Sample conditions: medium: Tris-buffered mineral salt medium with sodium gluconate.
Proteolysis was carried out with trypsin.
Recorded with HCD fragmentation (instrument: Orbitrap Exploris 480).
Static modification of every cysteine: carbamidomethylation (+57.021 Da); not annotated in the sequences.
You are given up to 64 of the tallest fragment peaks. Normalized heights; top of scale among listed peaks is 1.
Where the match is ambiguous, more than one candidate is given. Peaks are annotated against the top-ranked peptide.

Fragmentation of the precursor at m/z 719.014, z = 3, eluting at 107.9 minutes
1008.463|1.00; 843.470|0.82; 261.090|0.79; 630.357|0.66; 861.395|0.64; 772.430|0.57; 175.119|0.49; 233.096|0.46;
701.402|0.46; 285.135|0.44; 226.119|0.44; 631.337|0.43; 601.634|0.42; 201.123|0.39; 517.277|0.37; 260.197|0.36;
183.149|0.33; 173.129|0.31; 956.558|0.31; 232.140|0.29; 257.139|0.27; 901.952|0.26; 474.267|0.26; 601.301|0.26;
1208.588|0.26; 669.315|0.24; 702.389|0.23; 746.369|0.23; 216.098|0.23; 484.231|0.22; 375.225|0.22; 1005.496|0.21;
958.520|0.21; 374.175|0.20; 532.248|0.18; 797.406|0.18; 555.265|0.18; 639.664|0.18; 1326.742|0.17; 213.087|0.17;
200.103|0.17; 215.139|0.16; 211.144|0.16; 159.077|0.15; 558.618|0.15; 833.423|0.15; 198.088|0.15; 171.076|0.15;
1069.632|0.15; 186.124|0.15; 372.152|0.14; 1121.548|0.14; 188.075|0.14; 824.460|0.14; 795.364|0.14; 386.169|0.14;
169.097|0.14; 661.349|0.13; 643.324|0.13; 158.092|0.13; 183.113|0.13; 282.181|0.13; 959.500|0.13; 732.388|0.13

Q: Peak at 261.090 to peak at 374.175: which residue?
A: Peak-to-peak difference 113.085; matches leucine or isoleucine (L/I), residue mass 113.084.

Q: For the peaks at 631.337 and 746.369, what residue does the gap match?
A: The observed gap, 115.032, agrees with the residue mass of aspartate (D), 115.027.

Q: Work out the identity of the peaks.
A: y2 (260.20); y3 (375.23); y6 (631.34); y7 (746.37); y8 (861.40); y9 (1008.46); y10 (1121.55); y11 (1208.59); b2 (261.09); b3 (374.18); b5 (532.25); a2 (233.10); int(DNAA) (372.15)

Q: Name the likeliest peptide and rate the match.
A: MELTGVTSQSIFDDNAADIK
Match confidence: 0.99

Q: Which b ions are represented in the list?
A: b2, b3 and b5.

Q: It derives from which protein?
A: HPr kinase/phosphorylase (hprK, Q1LRP1), residues 1 to 20.